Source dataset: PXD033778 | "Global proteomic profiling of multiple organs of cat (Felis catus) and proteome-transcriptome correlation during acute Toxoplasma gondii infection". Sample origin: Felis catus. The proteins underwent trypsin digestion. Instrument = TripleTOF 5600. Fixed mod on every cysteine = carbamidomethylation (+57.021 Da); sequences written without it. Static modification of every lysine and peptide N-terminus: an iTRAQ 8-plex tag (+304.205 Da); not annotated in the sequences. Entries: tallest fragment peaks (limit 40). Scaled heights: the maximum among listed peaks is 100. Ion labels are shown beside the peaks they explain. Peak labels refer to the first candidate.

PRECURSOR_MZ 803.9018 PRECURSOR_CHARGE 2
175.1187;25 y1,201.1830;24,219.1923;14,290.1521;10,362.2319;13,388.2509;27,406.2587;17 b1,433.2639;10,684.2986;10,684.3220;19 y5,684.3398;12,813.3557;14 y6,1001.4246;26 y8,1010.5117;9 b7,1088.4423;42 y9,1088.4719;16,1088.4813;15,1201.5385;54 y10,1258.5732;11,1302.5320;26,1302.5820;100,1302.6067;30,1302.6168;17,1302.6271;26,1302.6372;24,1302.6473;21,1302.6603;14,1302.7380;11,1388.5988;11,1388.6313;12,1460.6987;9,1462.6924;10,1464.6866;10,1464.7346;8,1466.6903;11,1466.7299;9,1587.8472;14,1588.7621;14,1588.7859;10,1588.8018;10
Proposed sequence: TLSGMESYCVR [secure]
Modifications: only the fixed ones | Elemental formula: C60[13C]7H111N18[15N]O22S2 | Theoretical neutral mass: 1605.7798 Da | Matched intensity: 27% | Bonds covered: 7 of 10 | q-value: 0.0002 | Precursor neutral mass: 1605.789 Da | Order not shown by the fragments: G4-M5, Y8-V10